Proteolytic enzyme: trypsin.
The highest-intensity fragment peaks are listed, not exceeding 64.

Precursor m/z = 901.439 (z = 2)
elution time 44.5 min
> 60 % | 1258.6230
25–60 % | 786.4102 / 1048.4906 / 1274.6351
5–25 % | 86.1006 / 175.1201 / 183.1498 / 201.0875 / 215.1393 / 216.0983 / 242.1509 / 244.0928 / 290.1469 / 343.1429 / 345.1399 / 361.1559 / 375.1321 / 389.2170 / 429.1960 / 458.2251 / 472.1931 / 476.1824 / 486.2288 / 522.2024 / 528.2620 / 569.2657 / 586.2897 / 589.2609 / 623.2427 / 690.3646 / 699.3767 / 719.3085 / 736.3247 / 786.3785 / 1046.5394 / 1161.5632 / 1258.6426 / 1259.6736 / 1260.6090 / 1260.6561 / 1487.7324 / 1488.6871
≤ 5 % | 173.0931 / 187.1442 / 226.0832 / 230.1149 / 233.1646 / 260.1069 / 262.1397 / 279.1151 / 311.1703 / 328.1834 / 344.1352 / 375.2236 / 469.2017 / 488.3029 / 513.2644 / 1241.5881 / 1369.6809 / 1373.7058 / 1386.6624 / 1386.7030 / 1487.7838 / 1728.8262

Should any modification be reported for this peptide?
Nope.

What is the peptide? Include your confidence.
AEIDVLDNELSDLLDK
Chance of being right: 0.90

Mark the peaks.
786.4102 -> y7-NH3 | 1274.6351 -> y11 | 1161.5632 -> y10 | 201.0875 -> b2 | 429.1960 -> b4 | 690.3646 -> y6 | 1046.5394 -> y9 | 528.2620 -> b5 | 328.1834 -> int. IDV | 262.1397 -> y2 | 1373.7058 -> y12 | 375.2236 -> y3 | 173.0931 -> a2 | 488.3029 -> y4

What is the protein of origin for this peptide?
chorismate mutase (BB468_01955, A0AB36S1Q7, Helicobacter pylori), residues 14 to 29 (shared; other genes: 4).

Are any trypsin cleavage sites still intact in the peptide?
None were missed.